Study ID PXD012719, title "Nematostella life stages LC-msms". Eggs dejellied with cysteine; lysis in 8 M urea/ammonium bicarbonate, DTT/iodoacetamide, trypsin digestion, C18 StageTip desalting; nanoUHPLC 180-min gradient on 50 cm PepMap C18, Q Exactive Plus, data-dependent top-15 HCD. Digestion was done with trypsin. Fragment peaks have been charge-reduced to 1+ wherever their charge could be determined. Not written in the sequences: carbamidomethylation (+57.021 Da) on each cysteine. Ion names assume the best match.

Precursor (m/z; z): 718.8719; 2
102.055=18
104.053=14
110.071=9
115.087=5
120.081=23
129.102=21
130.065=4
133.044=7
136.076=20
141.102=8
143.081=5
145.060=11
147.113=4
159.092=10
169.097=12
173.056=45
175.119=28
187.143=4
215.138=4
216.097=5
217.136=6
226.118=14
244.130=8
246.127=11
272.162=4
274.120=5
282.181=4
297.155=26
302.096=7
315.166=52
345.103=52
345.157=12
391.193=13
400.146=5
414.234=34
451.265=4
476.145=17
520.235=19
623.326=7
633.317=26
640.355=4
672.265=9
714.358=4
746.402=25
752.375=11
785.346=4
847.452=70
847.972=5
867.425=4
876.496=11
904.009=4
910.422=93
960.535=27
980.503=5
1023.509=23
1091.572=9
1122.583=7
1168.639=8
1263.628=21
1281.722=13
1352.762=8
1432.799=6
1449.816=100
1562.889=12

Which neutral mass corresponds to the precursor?
The value is 1435.729 Da, the product of (m/z − 1.00728) and 2.

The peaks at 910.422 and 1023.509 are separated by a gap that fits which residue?
The separation is 113.087, consistent with leucine or isoleucine (L/I) at residue mass 113.084.

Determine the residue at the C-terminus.
Arginine, i.e. R.

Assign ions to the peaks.
175.119 [y1 +R] | 910.422 [y7] | 1023.509 [y8 +I] | 1122.583 [y9 +V] | 143.081 [b1 +(carb)-V] | 244.130 [b2 +T] | 315.166 [b3 +A] | 414.234 [b4 +V] | 226.118 [b2-18] | 297.155 [b3-18] | 115.087 [a1] | 272.162 [int TAV] | 120.081 [imm. F] | 133.044 [imm. C(cam)] | 136.076 [imm. Y]

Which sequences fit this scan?
(carb)-VTAVIPCFPYAR, 85%; or another sequence or form, 15%

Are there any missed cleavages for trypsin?
Missed sites: 0.